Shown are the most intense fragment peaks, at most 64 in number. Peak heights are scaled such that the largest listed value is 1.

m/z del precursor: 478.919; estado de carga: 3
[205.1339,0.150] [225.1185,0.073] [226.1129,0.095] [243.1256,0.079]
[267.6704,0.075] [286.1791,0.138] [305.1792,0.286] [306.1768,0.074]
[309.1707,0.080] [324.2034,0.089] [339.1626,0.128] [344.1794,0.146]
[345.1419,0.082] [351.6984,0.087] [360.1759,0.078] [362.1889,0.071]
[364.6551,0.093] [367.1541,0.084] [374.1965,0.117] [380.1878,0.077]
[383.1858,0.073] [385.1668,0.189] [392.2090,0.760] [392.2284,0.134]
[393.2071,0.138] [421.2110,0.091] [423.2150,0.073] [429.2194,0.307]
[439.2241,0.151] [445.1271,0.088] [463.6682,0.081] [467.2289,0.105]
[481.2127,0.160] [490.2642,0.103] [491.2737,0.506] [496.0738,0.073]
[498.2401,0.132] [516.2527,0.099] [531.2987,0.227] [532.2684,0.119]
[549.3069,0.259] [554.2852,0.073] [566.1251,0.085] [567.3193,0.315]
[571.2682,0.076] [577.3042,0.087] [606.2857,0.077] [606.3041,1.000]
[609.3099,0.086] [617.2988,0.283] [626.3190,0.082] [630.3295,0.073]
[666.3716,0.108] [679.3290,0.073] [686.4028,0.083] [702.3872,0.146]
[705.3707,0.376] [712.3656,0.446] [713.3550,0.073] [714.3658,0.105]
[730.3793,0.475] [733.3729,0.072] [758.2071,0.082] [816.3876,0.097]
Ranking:
1. KHTLSYVDVSTGK, probability 99%
Modified residues: none
Molecular formula: C63H103N17O21
Theoretical neutral mass: 1433.7514 Da
Share of listed intensity explained: 49%
Cleavages seen: 6 of 12
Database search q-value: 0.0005
Neutral mass: 1433.735 Da
Order not fixed by the main ion series: K1-S5, T11-K13
Peak identities:
[205.1339,0.150](?) [225.1185,0.073](?) [226.1129,0.095](?) [243.1256,0.079](?)
[267.6704,0.075](?) [286.1791,0.138](?) [305.1792,0.286](y(3)) [306.1768,0.074](?)
[309.1707,0.080](?) [324.2034,0.089](?) [339.1626,0.128](?) [344.1794,0.146](y(7)-H2O 2+)
[345.1419,0.082](?) [351.6984,0.087](?) [360.1759,0.078](?) [362.1889,0.071](?)
[364.6551,0.093](?) [367.1541,0.084](?) [374.1965,0.117](y(4)-H2O) [380.1878,0.077](?)
[383.1858,0.073](?) [385.1668,0.189](?) [392.2090,0.760](y(4)) [392.2284,0.134](?)
[393.2071,0.138](?) [421.2110,0.091](?) [423.2150,0.073](?) [429.2194,0.307](?)
[439.2241,0.151](int HTLS) [445.1271,0.088](?) [463.6682,0.081](?) [467.2289,0.105](?)
[481.2127,0.160](?) [490.2642,0.103](?) [491.2737,0.506](y(5)) [496.0738,0.073](?)
[498.2401,0.132](?) [516.2527,0.099](?) [531.2987,0.227](?) [532.2684,0.119](?)
[549.3069,0.259](b(5)-H2O) [554.2852,0.073](?) [566.1251,0.085](?) [567.3193,0.315](b(5))
[571.2682,0.076](?) [577.3042,0.087](?) [606.2857,0.077](?) [606.3041,1.000](y(6))
[609.3099,0.086](?) [617.2988,0.283](?) [626.3190,0.082](?) [630.3295,0.073](?)
[666.3716,0.108](?) [679.3290,0.073](?) [686.4028,0.083](?) [702.3872,0.146](a(6))
[705.3707,0.376](y(7)) [712.3656,0.446](b(6)-H2O) [713.3550,0.073](b(6)-NH3) [714.3658,0.105](?)
[730.3793,0.475](b(6)) [733.3729,0.072](?) [758.2071,0.082](?) [816.3876,0.097](?)

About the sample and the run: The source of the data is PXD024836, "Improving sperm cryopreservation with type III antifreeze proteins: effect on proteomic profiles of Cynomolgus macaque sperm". The sample: organism: Macaca fascicularis; material: sperm. Proteins were subjected to digestion with trypsin. Data acquired on timsTOF Pro.